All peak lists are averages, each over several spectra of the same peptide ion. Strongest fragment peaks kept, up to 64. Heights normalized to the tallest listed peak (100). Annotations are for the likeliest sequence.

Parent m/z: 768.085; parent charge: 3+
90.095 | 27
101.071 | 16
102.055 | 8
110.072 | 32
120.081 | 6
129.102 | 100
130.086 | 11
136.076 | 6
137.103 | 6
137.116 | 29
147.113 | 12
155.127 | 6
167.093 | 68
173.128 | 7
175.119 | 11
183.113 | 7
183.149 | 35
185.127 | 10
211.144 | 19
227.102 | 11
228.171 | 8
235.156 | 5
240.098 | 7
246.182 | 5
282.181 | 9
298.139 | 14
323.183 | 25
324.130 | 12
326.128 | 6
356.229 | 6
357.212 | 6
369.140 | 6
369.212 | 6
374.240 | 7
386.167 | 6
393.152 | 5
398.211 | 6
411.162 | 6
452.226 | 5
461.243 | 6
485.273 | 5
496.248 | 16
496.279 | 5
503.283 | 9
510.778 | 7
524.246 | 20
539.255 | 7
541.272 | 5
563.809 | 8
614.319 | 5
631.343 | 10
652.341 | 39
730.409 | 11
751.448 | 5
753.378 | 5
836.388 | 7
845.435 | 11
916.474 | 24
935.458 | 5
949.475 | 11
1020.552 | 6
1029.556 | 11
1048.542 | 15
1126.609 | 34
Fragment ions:
147.11	y1
246.18	y2
374.24	y3
503.28	y4
631.34	y5
730.41	y6
845.44	y7
916.47	y8
1029.56	y9
1126.61	y10
563.81	y10 2+
524.25	b4
652.34	b5
949.48	b8
1048.54	b9
129.10	y1-H2O
130.09	y1-NH3
228.17	y2-H2O
356.23	y3-H2O
357.21	y3-NH3
485.27	y4-H2O
614.32	y5-NH3
183.11	b2-H2O
173.13	a2
496.25	a4
1020.55	a9
282.18	internal PLA
298.14	internal PEA
386.17	internal QEQ
393.15	internal SEH(cam)-H2O
411.16	internal SEH(cam)
452.23	internal EH(cam)K
496.28	internal PLADV
539.26	internal SEH(cam)K
101.07	imm. Q
102.06	imm. E
110.07	imm. H
Interpretation: ISEH(cam)KPEAVKPLADVQEQVK
Confidence: 60%
Alternatives: (cam)-ISEHKPEAVKPLADVQEQVK (25%); ISE(cam)HKPEAVKPLADVQEQVK (10%); ISEHK(cam)PEAVKPLADVQEQVK (5%)
Protein's organism: Escherichia coli

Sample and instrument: Material from Escherichia coli was analysed. Fragmentation was carried out by HCD.